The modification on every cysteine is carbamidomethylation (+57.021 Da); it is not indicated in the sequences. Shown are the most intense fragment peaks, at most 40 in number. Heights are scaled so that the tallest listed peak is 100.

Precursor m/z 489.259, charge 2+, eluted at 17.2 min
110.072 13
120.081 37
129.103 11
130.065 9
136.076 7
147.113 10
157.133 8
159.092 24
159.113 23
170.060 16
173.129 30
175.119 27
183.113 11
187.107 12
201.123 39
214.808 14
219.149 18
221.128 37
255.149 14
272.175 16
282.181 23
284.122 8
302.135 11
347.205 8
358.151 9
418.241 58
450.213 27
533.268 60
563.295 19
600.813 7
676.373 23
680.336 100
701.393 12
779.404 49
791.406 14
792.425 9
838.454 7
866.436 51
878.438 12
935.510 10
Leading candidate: VSDLLGSMR (very high, 99%)
PTMs: none
Molecular formula: C40H72N12O14S
Calculated monoisotopic mass: 976.5012 Da
Share of listed intensity explained: 20%
Bond coverage: 6 of 8
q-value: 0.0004
From protein: Uncharacterized protein (BRADI_3g37130v3, A0A2K2D1N3)
Precursor neutral mass: 976.503 Da
Marked peaks: {"a2": 159.113, "y1": 175.119, "b2": 187.107, "b3-H2O": 284.122, "b3": 302.135, "y4": 450.213, "y5": 563.295, "y6": 676.373, "y7": 791.406, "y8": 878.438}

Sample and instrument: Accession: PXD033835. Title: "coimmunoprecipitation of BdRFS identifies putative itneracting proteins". Organism: Brachypodium distachyon. Sample details: material: leaf; health: healthy; extract: co-immunoprecipitation eluate, in-gel trypsin digest. The digesting enzyme was trypsin. Instrument: Q Exactive HF (fragmentation by HCD).